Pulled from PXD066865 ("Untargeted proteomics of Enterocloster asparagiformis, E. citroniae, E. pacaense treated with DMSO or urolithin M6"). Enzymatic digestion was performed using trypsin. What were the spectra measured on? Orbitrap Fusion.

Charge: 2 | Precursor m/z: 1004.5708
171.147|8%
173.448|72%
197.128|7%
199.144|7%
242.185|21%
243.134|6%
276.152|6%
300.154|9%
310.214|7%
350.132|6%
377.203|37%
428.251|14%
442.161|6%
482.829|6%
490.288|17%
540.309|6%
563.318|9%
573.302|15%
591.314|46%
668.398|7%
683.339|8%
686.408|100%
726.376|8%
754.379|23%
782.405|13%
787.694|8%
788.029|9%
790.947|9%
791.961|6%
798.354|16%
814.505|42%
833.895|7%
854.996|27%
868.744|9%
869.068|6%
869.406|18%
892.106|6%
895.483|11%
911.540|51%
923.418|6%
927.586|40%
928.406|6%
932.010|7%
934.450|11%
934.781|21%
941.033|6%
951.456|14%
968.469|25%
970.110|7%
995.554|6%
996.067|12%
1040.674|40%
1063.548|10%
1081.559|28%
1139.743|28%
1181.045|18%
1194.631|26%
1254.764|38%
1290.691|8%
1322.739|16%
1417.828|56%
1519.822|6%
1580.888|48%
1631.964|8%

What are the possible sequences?
  ADIKYYDVILKPVITEK: very strong, 99%

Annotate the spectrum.
686.408 y6
1417.828 y12
911.540 y15^2
1580.888 y13
591.314 b5
814.505 y7
927.586 y8
1040.674 y9
1254.764 y11
377.203 y3
1081.559 b9
1139.743 y10
854.996 y14^2
1194.631 b10
968.469 b8
754.379 b6
242.185 internal IK
869.406 b7
490.288 y4
1322.739 b11
573.302 b5-18
428.251 b4
951.456 b8-17
996.067 p-17^2
1063.548 b9-18
300.154 b3
790.947 y13^2
563.318 a5
310.214 internal PVI
197.128 internal PV
668.398 y6-18
442.161 internal YYD
995.554 p-18^2
276.152 y2

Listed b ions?
b3, b4, b5, b6, b7, b8, b9, b10 and b11.

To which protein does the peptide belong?
Large ribosomal subunit protein uL23 (rplW, A0A3E2V8Q2, Enterocloster citroniae), residues 2 to 18; number of other genes with the same peptide: 2.

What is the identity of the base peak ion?
You are looking at y6 at m/z 686.408, which corresponds to the last 6 residues (PVITEK), charge 1+.

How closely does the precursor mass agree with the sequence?
Taking 1004.5719 as the calculated m/z, the error equals -1.1 ppm.